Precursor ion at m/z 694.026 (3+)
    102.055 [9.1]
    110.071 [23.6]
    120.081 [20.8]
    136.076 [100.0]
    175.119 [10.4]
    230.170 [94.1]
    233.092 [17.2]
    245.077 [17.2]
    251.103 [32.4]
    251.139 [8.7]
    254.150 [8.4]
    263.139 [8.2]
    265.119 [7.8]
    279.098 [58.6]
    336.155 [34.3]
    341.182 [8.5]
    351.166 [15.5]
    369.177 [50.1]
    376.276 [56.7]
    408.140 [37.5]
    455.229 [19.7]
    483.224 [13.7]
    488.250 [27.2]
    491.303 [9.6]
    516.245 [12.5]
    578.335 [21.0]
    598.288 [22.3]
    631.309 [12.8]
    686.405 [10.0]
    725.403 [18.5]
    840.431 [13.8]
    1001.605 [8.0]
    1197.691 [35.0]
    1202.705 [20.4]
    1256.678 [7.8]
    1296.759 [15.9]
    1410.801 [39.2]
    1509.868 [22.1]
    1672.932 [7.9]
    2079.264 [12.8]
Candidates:
1) YDEYVNVK[TMT6plex]DFSDK[TMT6plex]: 99%
Chemical formula: C89[13C]8H144N18[15N]2O30
Calculated monoisotopic mass: 2079.0566 Da
Cleavages seen: 11 of 12
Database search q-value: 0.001
Protein: Programmed cell death 6-interacting protein (PDCD6IP, Q8WUM4)
Protein's organism: Homo sapiens
Observed mass: 2079.056 Da
Order taken from the database: Y1-D2
Assignments: 136.076 immonium Y, 230.170 cleaved tag, 279.098 b2, 376.276 y1, 1410.801 y8, 408.140 b3, 1197.691 y6, 251.103 a2, 1509.868 y9, 578.335 y3, 120.081 immonium F, 725.403 y4, 245.077 int. DE, 1296.759 y7, 840.431 y5, 686.405 int. NVK[TMT6plex]D, 491.303 y2, 102.055 immonium E, 263.139 int. YV, 1672.932 y10

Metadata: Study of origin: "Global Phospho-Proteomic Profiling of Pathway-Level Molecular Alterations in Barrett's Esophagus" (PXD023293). The sample material stems from Homo sapiens. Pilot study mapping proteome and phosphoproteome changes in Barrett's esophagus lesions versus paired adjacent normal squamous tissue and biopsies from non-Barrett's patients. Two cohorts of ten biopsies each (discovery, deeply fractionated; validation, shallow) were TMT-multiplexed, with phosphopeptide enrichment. Sample conditions: material: esophageal biopsy; multiplexed: Barrett's esophagus, paired adjacent normal and non-Barrett's control biopsies. Protein digestion was performed with trypsin. The experiment used Q Exactive HF-X as its mass spectrometer. Where isotope peaks gave a fragment's charge, it was converted to its singly charged m/z.